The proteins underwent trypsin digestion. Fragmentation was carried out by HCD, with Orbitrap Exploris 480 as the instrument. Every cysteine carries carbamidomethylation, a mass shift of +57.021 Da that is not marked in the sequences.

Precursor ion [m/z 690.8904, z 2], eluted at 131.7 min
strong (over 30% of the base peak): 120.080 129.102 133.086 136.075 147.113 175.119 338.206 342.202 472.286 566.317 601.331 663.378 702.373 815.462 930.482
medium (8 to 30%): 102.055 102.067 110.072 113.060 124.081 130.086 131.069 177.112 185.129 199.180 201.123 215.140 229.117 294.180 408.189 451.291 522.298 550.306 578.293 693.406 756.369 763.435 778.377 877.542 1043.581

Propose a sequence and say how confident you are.
[Gln->pyro-Glu]-QLILDLTEPLSR - 0.99

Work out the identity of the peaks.
102.055 is imm(E), 175.119 is y1+, 201.123 is internal-LS, 215.140 is internal-LT, 229.117 is internal-LD, 338.206 is b3+, 342.202 is internal-ILD, 451.291 is b4+, 472.286 is y4+, 566.317 is b5+, 601.331 is y5+, 702.373 is y6+, 815.462 is y7+, 930.482 is y8+, 1043.581 is y9+

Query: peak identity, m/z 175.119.
m/z 175.119: y1+, the last residue (R), charge 1+.

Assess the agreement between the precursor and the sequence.
The error is +0.2 ppm relative to the theoretical m/z of 690.8903.

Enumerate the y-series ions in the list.
y1, y4, y5, y6, y7, y8 and y9.

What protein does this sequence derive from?
ATP-binding component of ABC transporter (RL2787, Q1MFJ7, Rhizobium johnstonii), residues 229 to 240 (other genes whose proteins hold it: 10).